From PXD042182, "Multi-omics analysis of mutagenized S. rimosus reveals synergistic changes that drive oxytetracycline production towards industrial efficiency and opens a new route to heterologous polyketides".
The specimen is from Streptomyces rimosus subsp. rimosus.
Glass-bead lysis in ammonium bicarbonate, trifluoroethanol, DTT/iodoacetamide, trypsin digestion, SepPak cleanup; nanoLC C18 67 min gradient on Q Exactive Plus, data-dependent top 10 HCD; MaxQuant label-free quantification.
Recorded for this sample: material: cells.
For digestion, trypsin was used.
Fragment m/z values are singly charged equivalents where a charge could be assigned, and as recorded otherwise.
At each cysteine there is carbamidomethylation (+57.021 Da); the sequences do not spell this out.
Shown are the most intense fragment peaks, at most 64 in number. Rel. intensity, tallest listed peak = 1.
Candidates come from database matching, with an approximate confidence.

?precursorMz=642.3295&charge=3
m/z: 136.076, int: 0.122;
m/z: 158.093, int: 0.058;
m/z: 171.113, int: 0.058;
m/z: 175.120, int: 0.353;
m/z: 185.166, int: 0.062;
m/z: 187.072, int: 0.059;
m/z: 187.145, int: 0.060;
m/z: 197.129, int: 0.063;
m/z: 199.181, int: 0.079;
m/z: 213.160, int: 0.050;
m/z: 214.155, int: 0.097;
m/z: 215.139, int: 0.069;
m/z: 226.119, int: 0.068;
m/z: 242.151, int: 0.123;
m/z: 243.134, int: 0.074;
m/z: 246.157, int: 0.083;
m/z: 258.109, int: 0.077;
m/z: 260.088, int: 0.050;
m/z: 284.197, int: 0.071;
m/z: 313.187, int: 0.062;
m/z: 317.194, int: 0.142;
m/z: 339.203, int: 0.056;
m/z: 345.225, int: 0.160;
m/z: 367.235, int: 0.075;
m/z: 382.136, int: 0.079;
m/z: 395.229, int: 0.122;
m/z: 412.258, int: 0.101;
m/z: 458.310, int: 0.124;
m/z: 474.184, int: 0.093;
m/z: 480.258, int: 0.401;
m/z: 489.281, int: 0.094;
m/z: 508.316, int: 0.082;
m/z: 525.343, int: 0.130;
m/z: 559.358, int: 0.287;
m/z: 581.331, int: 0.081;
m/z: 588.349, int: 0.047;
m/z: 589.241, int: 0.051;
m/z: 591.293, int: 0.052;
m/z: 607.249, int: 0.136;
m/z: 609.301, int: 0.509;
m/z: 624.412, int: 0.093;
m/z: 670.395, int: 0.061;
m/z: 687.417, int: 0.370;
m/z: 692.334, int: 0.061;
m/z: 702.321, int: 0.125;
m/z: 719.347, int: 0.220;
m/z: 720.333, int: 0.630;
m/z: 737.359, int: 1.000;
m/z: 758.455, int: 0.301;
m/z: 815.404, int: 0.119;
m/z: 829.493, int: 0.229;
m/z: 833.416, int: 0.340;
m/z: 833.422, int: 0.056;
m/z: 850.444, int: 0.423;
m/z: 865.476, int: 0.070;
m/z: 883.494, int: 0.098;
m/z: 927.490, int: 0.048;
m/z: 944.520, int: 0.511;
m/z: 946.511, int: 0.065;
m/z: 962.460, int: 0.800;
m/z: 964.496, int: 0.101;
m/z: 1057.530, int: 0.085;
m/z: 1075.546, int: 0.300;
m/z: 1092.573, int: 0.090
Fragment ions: 175.120 y1 +R, 246.157 y2 +A, 317.194 y3 +A, 480.258 y4 +Y, 609.301 y5 +E, 737.359 y6 +Q, 850.444 y7 +L, 1092.573 y9 +EL, 382.136 b3 +EDH, 607.249 b6 +PGA, 720.333 b7 +L, 833.416 b8 +L, 962.460 b9 +E, 1075.546 b10 +L, 158.093 y1-NH3, 591.293 y5-H2O, 719.347 y6-H2O, 589.241 b6-H2O, 702.321 b7-H2O, 815.404 b8-H2O, 1057.530 b10-H2O, 692.334 a7, 214.155 int. LQ-CO, 215.139 int. LE-CO, 226.119 int. PGA, 242.151 int. LQ, 243.134 int. LE, 258.109 int. QE, 339.203 int. PGAL, 581.331 int. PGALLE, 136.076 Y immonium
Candidate peptides:
1. EDHPGALLELLQEYAAR [secure, 99%]
Modified residues: none
Calculated mass: 1923.9690 Da
Error: -1.2 ppm
Share of listed intensity explained: 63%
Neutral mass: 1923.967 Da
Residues the ladder does not order: E1-H3, P4-A6